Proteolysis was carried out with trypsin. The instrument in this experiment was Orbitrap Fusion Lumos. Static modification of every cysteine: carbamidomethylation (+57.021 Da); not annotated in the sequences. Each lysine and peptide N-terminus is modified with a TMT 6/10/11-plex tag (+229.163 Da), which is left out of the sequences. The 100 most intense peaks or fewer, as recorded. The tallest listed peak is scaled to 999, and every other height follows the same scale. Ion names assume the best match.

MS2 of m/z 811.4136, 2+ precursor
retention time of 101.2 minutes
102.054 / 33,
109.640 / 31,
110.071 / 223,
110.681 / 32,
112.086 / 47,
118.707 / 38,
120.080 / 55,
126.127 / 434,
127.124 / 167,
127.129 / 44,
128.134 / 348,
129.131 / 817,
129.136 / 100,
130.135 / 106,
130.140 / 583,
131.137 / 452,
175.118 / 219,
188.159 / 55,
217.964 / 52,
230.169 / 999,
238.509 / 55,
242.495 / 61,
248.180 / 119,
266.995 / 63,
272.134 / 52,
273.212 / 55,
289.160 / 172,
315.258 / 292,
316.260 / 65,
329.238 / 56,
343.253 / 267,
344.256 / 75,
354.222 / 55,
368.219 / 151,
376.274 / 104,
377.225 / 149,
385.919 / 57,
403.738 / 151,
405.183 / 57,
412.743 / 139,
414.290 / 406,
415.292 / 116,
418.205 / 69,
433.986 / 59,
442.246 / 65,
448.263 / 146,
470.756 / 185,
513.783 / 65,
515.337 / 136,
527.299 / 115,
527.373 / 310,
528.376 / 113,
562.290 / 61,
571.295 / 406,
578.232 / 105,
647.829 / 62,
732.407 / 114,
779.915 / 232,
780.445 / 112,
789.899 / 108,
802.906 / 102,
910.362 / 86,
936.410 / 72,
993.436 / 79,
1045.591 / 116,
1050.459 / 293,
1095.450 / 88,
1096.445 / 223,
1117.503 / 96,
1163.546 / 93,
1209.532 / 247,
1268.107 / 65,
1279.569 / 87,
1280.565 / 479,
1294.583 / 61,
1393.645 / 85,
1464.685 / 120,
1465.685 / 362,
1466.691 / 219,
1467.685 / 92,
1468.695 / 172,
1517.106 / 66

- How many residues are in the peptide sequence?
  11 residues in total.

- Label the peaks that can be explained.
  175.118 [y1 +R], 289.160 [y2 +N], 418.205 [y3 +E], 578.232 [y4 +C], 1095.450 [y8], 1279.569 [y10 +AI], 343.253 [b1 +I], 414.290 [b2 +A], 527.373 [b3 +I], 272.134 [y2-17], 315.258 [a1], 102.054 [immonium E], 112.086 [immonium R-17], 230.169 [whole tag], 126.127 [tag reporter], 127.124 [tag reporter], 127.129 [tag reporter], 128.134 [tag reporter], 129.131 [tag reporter], 129.136 [tag reporter], 130.135 [tag reporter], 130.140 [tag reporter], 131.137 [tag reporter], 316.260 [a1+i], 344.256 [b1+i], 415.292 [b2+i], 528.376 [b3+i]

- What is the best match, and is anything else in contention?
  #1 IAIWTTECENR: very high